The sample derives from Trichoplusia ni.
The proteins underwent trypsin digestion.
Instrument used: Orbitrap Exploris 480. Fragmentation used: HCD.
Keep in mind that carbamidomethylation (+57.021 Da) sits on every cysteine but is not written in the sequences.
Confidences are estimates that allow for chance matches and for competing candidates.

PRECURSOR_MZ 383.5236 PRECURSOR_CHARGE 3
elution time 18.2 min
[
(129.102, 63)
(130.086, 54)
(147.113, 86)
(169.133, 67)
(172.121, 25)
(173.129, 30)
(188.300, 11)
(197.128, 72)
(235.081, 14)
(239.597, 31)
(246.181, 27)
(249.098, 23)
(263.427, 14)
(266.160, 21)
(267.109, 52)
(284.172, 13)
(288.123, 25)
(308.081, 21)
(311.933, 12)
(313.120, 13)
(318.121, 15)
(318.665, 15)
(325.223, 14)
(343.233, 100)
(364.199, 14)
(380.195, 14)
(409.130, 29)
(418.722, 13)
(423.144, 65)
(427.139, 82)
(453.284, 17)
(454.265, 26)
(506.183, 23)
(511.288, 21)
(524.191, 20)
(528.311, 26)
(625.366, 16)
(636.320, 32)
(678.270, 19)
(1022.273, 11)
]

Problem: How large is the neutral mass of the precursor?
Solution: In daltons, 1147.549, from (m/z − 1.00728) × 3.

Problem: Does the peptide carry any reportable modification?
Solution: Modifications to report: none.

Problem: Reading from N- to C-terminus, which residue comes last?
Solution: K, that is, lysine.

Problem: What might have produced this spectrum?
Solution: EHCPPGQPVK
Conf.: confident, 99%

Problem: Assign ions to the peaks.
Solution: 147.113 (y1); 246.181 (y2); 343.233 (y3); 172.121 (y3(2+)); 528.311 (y5); 625.366 (y6); 267.109 (b2); 427.139 (b3); 524.191 (b4); 678.270 (b6); 129.102 (y1-H2O); 130.086 (y1-NH3); 325.223 (y3-H2O); 453.284 (y4-H2O); 454.265 (y4-NH3); 511.288 (y5-NH3); 249.098 (b2-H2O); 409.130 (b3-H2O); 506.183 (b4-H2O); 169.133 (int(PV-CO)); 197.128 (int(PV)); 380.195 (int(PPGQ))

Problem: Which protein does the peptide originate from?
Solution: Pre-mRNA-processing-splicing factor 8 (LOC113502029, A0A7E5WFK0), residues 460 to 469.